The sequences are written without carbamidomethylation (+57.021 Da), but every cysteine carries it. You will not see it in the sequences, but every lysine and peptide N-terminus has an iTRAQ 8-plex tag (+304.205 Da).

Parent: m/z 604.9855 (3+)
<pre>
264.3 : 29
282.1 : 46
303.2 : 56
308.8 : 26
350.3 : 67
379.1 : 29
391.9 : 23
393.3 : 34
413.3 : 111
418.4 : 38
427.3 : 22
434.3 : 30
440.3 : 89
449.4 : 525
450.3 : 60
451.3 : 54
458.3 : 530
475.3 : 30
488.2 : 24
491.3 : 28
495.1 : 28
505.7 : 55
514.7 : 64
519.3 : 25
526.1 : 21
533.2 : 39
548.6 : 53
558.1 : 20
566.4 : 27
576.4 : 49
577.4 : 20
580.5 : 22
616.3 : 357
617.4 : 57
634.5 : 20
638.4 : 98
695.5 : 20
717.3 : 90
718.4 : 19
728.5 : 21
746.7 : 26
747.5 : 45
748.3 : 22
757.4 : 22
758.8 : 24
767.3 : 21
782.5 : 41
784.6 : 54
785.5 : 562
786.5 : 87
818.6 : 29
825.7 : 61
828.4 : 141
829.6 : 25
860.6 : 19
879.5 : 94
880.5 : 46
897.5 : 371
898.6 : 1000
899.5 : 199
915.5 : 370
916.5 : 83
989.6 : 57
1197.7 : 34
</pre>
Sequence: EFGFLPTTPSEQR (0.99)
Molecular formula: C75[13C]7H125N20[15N]O25 | Mass error: -0.8 ppm | Explained intensity: 66% | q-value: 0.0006 | Precursor neutral mass: 1811.935 Da | Order not shown by the fragments: F2-G3, S10-E11, Q12-R13
Interpreted peaks:
* 303.2 = y2+
* 434.3 = b1+
* 449.4 = y8-H2O++
* 458.3 = y8++
* 514.7 = y9++
* 519.3 = y4+
* 616.3 = y5+
* 617.4 = y5+ isotope
* 638.4 = b3+
* 717.3 = y6+
* 718.4 = y6+ isotope
* 757.4 = a4+
* 785.5 = b4+
* 786.5 = b4+ isotope
* 818.6 = y7+
* 898.6 = b5+
* 899.5 = b5+ isotope
* 915.5 = y8+
* 916.5 = y8+ isotope
* 1197.7 = b8+

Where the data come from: Sample organism: Rattus rattus. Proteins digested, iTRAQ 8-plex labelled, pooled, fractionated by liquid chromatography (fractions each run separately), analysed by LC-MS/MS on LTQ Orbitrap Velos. Recorded for this sample: material: INS-1E insulinoma cells; strain: INS-1E. The digesting enzyme was trypsin. The mass spectrometer used was LTQ Orbitrap Velos, with CID as the fragmentation method. Low-resolution MS/MS; allow 0.5 m/z on fragment masses.